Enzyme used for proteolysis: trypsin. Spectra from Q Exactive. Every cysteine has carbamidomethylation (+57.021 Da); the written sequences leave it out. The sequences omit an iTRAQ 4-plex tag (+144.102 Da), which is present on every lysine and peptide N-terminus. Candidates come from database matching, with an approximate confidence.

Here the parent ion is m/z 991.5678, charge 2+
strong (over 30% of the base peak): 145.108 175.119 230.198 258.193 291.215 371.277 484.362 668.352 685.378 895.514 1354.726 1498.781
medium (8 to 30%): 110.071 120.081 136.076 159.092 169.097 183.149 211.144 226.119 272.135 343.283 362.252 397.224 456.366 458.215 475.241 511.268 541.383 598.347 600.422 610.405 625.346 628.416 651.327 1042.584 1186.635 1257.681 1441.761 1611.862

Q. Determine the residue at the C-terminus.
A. Arginine [R].

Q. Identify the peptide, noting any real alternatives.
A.
  LLLGSPAGSFPIPLWNR, probability 0.99

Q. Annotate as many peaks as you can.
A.
mz,ion
258.193,b1
371.277,b2
1354.726,y12
145.108,cleaved tag
685.378,y5
1498.781,y14
895.514,y7
484.362,b3
668.352,y5-NH3
175.119,y1
230.198,a1
211.144,internal PI
541.383,b4
610.405,b5-H2O
226.119,internal PAG
120.081,immonium F
159.092,immonium W
628.416,b5
183.149,internal PI-CO
456.366,a3
1611.862,y15
1186.635,y10
1042.584,y8
397.224,internal PLW
1441.761,y13
458.215,y3-NH3
600.422,a5
343.283,a2
1257.681,y11
272.135,y2-NH3
511.268,internal PLWN
475.241,y3
169.097,internal PA

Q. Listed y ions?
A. y1, y3, y5, y7, y8, y10, y11, y12, y13, y14 and y15.

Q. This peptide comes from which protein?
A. Zonadhesin (Q99ND0), residues 473 to 489; it is shared, with other genes numbering 1.